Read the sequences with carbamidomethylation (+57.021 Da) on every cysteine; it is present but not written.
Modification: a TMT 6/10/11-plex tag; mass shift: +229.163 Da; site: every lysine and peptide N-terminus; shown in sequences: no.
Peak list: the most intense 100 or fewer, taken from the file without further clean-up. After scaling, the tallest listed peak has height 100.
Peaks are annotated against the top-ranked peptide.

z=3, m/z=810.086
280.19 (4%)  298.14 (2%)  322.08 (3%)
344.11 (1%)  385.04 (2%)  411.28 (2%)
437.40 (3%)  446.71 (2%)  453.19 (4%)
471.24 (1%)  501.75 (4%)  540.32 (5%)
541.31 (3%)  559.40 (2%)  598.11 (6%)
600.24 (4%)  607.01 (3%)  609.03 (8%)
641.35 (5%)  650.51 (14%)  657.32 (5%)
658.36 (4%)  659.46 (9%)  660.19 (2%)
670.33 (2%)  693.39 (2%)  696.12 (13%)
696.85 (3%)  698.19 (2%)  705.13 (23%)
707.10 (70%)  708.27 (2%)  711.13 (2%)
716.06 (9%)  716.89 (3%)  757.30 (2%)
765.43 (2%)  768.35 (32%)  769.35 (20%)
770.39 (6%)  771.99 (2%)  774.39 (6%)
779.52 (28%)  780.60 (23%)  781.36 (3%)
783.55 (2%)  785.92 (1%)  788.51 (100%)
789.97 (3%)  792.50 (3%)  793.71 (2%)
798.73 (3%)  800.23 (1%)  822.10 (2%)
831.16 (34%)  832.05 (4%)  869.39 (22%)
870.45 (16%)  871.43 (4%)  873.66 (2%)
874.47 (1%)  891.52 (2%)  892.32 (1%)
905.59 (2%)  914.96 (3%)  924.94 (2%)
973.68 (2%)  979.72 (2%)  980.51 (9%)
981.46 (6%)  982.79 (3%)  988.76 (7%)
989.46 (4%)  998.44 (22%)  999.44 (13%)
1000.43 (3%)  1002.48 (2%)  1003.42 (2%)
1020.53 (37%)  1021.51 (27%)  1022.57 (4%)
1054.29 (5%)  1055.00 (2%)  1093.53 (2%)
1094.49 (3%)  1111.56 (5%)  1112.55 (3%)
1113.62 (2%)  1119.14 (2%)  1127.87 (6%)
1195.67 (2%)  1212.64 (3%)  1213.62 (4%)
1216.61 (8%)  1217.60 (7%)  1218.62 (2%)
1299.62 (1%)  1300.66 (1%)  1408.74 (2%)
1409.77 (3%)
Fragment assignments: 707.10 is b12-H2O(2+); 1020.53 is b8; 831.16 is b14(2+); 768.35 is y6; 1021.51 is b8 13C; 705.13 is y12(2+); 869.39 is y7; 998.44 is y8; 870.45 is y7 13C; 650.51 is b11-H2O(2+); 999.44 is y8 13C; 696.12 is y12-H2O(2+); 716.06 is b12(2+); 659.46 is b11(2+); 980.51 is y8-H2O; 1216.61 is b10; 1217.60 is b10 13C; 657.32 is b5; 1111.56 is y9; 453.19 is y3; 600.24 is y4; 607.01 is y10(2+); 914.96 is b16(2+); 1212.64 is y10; 1112.55 is y9 13C; 322.08 is y2; 1094.49 is y9-NH3; 1002.48 is b8-H2O; 891.52 is b7; 1408.74 is y12; 1003.42 is b8-H2O 13C
Putative IDs:
1) AVAGEFSEPVTLETPAFMFR (high)
Mods: only the fixed ones
Calculated monoisotopic mass: 2427.2347 Da
Explained intensity: 53%
Cleavages seen: 11 of 19
Taxon: Homo sapiens
Precursor neutral mass: 2427.236 Da
Residues whose order the peaks leave open: A1-E5, F6-S7, P9-V10, P15-A16, F19-R20

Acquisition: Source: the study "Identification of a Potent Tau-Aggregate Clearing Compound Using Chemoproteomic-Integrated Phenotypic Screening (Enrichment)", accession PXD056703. The biological source of the sample is Homo sapiens. Live SH-SY5Y cells treated with probe (5 µM) ± competitor (25 µM) 30 min; lysis, CuAAC click to biotin-azide, MeOH/CHCl3 precipitation, reduction/alkylation, streptavidin enrichment, on-bead trypsin digestion, TMT labelling, fractionation; Orbitrap Fusion Lumos. Digestion protease: trypsin. Instrument: Orbitrap Fusion Lumos (fragmentation by CID). Low-resolution MS/MS; allow 0.5 m/z on fragment masses.